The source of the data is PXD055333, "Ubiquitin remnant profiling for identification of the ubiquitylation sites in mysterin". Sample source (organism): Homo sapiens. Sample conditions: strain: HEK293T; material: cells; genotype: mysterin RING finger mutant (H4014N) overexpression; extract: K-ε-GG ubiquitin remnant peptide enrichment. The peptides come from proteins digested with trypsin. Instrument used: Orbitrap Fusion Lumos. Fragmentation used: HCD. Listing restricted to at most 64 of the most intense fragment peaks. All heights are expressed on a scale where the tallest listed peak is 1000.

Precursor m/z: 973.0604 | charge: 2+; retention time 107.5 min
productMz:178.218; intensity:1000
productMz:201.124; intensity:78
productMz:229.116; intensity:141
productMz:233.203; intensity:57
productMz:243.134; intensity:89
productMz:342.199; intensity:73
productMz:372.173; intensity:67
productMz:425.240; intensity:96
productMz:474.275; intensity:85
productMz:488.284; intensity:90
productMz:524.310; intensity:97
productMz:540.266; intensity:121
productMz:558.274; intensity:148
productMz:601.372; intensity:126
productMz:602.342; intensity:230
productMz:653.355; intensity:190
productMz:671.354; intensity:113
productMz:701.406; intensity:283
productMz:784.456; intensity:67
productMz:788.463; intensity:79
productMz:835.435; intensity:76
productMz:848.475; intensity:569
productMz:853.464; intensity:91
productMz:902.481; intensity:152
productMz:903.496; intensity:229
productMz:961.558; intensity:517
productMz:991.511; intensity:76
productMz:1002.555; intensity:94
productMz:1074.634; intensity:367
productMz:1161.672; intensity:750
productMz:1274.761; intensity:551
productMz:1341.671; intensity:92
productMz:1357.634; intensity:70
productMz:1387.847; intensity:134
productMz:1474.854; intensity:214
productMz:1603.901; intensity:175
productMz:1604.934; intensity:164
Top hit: EVIESLLSLLFVQK(+114.04)GR [99%]
PTMs: a diglycine remnant of ubiquitin on K14
Molecular formula: C88H149N23O26
Calculated monoisotopic mass: 1944.1044 Da
Matched intensity: 67%
Bonds covered: 12 of 15
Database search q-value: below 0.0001
Stretches of unproven order: E1-V2, K14-R16
Peaks accounted for:
y9: 1161.67
y6: 848.48
y10: 1274.76
y7: 961.56
y8: 1074.63
y5: 701.41
y4: 602.34
y12: 1474.85
b6-H2O: 653.36
y13: 1603.90
b5: 558.27
b2: 229.12
y11: 1387.85
b5-H2O: 540.27
b6: 671.35
b8-H2O: 853.46
LFVQ internal: 488.28
IE internal: 243.13
y3: 474.28
a2: 201.12
b3: 342.20
b7: 784.46